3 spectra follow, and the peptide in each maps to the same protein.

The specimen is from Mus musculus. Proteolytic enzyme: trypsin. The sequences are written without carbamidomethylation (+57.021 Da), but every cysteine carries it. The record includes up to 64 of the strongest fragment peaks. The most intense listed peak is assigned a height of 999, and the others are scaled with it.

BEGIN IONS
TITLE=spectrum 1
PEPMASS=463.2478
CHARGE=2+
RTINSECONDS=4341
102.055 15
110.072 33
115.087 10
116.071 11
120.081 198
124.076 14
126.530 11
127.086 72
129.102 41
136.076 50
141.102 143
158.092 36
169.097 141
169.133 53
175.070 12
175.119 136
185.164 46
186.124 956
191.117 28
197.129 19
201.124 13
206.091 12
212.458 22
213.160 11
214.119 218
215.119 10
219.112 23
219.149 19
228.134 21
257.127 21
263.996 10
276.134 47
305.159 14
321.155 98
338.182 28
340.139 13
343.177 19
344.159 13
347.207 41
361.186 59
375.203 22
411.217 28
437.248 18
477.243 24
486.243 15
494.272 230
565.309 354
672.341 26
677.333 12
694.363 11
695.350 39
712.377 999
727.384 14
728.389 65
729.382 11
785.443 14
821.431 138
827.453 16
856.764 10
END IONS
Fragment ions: y1 = 175.119, y2 = 338.182, y3 = 437.248, y4 = 494.272, y5 = 565.309, y6 = 712.377, b2 = 214.119, b3 = 361.186, y1-NH3 = 158.092, y2-NH3 = 321.155, y4-NH3 = 477.243, y6-NH3 = 695.350, b3-H2O = 343.177, b3-NH3 = 344.159, a2 = 186.124, internal FA-CO = 191.117, internal FA = 219.112, internal AGV = 228.134, internal FAG = 276.134, internal VFAG = 375.203, immonium F = 120.081, immonium Y = 136.076
Sequences that fit:
1. NVFAGVYR (confidence 99%)

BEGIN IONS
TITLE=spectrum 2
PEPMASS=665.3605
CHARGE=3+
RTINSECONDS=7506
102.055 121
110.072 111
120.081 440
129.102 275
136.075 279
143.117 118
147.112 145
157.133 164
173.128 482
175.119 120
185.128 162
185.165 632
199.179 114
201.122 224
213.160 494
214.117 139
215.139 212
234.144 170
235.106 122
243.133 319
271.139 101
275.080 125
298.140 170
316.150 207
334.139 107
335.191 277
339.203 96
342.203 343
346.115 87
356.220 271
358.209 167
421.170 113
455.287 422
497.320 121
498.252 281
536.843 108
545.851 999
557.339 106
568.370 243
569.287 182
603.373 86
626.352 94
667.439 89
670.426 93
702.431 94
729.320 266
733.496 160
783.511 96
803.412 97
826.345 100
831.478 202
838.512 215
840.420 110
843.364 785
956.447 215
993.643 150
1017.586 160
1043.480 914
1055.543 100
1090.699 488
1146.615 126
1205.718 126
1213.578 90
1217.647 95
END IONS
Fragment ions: y1 = 147.112, y2 = 234.144, y3 = 335.191, y4 = 498.252, y5 = 569.287, y6 = 729.320, y7 = 843.364, y8 = 956.447, y9 = 1043.480, y11 = 1213.578, b2 = 213.160, b3 = 342.203, b4 = 455.287, b5 = 568.370, b6 = 667.439, b8 = 838.512, y1-H2O = 129.102, y7-NH3 = 826.345, a2 = 185.165, internal VN = 214.117, internal LE-CO = 215.139, internal AY = 235.106, internal LE = 243.133, internal VNG = 271.139, internal NC = 275.080, internal NCA = 346.115, immonium E = 102.055, immonium Y = 136.075
Sequences that fit:
1. VLELIVNGISINCAYTSK (confidence 99%)
Looks chimeric with: LSDFAAALDPPLLIAKPNK, 3+, precursor 665.38. Ions: b2 = 201.122, b3 = 316.150, y3 = 358.209, y5 = 557.339, y6 = 670.426, y7 = 783.511, y9 = 993.643, y10 = 1090.699, y11 = 1205.718

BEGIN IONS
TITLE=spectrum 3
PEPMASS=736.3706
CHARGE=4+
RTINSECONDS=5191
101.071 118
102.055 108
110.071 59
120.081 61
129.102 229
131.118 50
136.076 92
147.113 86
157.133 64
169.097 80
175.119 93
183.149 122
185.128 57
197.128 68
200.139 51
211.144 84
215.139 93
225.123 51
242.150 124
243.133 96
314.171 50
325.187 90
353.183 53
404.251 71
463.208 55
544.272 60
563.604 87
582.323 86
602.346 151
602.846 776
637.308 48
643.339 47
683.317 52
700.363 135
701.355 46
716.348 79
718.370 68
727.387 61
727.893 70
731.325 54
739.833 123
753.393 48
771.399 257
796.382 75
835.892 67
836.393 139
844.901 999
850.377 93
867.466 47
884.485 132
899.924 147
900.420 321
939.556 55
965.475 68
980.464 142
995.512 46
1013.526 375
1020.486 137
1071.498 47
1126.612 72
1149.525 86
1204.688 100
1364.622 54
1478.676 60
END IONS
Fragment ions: y1 = 147.113, y3 = 404.251, y7 = 850.377, y9 = 1020.486, y10 = 1149.525, y12 = 1364.622, y13²⁺ = 739.833, y14²⁺ = 796.382, y15²⁺ = 844.901, y15³⁺ = 563.604, y17²⁺ = 965.475, b2 = 200.139, b5 = 544.272, b7 = 700.363, b8 = 771.399, b9 = 884.485, b10 = 1013.526, b11 = 1126.612, y1-H2O = 129.102, y13-NH3²⁺ = 731.325, y15-H2O²⁺ = 835.892, y15-NH3²⁺ = 836.393, y16-H2O²⁺ = 899.924, y16-NH3²⁺ = 900.420, b8-H2O = 753.393, b9-NH3 = 867.466, b10-H2O = 995.512, internal AL-CO = 157.133, internal PL-CO = 183.149, internal AL = 185.128, internal PL = 211.144, internal LE-CO = 215.139, internal LE-H2O = 225.123, internal IQ = 242.150, internal LE = 243.133, internal ALE = 314.171, internal PLN = 325.187, immonium Q = 101.071, immonium E = 102.055
Sequences that fit:
1. AKTQDGVALEIQPLNSQEGLDSEDKEK (confidence 99%)

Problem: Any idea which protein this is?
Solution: Plasma membrane calcium-transporting ATPase 4 (Atp2b4, Q6Q477).

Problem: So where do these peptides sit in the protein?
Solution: AKTQDGVALEIQPLNSQEGLDSEDKEK (314-340), VLELIVNGISINCAYTSK (501-518), NVFAGVYR (987-994).

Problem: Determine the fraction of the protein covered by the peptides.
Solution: Sequence coverage: 53/1205 residues, 4%.